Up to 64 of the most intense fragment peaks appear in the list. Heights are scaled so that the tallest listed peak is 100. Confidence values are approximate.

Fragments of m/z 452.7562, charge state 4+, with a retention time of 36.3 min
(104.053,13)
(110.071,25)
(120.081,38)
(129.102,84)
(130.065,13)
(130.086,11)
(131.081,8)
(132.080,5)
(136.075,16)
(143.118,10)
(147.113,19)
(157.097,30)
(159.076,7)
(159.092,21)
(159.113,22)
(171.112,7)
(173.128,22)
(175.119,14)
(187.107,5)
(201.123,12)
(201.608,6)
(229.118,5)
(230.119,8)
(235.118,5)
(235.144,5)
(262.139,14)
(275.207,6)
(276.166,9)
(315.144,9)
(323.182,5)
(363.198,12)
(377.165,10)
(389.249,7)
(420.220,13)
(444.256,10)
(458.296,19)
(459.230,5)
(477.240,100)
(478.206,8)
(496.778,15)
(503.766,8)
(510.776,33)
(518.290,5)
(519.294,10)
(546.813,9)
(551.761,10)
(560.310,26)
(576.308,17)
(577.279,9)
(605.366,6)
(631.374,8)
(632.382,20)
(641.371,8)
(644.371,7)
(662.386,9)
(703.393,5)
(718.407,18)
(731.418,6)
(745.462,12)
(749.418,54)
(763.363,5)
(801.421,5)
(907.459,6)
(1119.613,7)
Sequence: LGKNEIHDIVLVGGSTR
Confidence in the match: firm
Next best: none
Calculated monoisotopic mass: 1806.9952 Da
Matched intensity: 31%
Cleavages seen: 10 of 16
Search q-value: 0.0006
Precursor neutral mass: 1806.996 Da
Residues the ladder does not order: L1-G2, K3-D8
Marked peaks:
y1 +R: 175.119
y2 +T: 276.166
y3 +S: 363.198
y4 +G: 420.220
y5 +G: 477.240
y6 +V: 576.308
b2 +LG: 171.112
b8: 907.459
b9 2+ +I: 510.776
b10 +V: 1119.613
b10 2+: 560.310
y4-H2O 2+: 201.608
y5-H2O: 459.230
y5-H2O 2+: 230.119
a2: 143.118
imm(H): 110.071

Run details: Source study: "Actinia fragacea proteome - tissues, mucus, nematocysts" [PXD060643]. The sample was sourced from Actinia fragacea. Conditions of this sample: extract: SDT buffer protein extract, trypsin digest. Protease: trypsin. The mass spectrometer used for acquisition was Q Exactive HF.